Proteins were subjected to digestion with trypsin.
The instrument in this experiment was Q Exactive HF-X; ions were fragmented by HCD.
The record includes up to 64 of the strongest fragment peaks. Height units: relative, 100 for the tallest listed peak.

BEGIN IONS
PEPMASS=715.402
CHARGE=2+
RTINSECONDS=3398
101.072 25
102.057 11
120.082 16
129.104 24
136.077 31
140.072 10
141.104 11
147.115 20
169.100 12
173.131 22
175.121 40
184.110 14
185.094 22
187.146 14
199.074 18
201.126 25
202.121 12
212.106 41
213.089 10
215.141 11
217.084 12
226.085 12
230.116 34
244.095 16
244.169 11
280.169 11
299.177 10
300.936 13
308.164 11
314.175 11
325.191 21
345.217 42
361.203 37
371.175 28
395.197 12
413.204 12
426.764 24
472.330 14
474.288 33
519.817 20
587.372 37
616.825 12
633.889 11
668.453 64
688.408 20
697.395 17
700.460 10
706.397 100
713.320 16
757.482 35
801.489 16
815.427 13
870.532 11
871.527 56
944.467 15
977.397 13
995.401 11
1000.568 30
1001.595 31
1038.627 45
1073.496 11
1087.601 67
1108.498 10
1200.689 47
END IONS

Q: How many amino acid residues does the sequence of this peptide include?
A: Number of residues: 12.

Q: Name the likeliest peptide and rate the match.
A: QTLSENGLLLWR (almost certain, 99%)

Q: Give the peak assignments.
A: precursor-H2O++ = 706.397, y9+ = 1087.601, y7+ = 871.527, y10+ = 1200.689, b2-H2O+ = 212.106, y1+ = 175.121, y2+ = 361.203, y4+ = 587.372, y6+ = 757.482, b2+ = 230.116, y3+ = 474.288, y8+ = 1000.568, internal LS = 201.126, a1+ = 101.072, internal LS-CO = 173.131, b3-H2O+ = 325.191, internal SE-H2O = 199.074, internal EN = 244.095, b7-NH3+ = 713.320, internal TL-CO = 187.146, a2+ = 202.121, internal EN-H2O = 226.085, b4-NH3+ = 413.204, internal SE = 217.084, internal TL = 215.141, immonium E = 102.057, y5+ = 700.460, b2-NH3+ = 213.089

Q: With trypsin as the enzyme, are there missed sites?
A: It has none.

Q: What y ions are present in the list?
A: y1, y2, y3, y4, y5, y6, y7, y8, y9 and y10.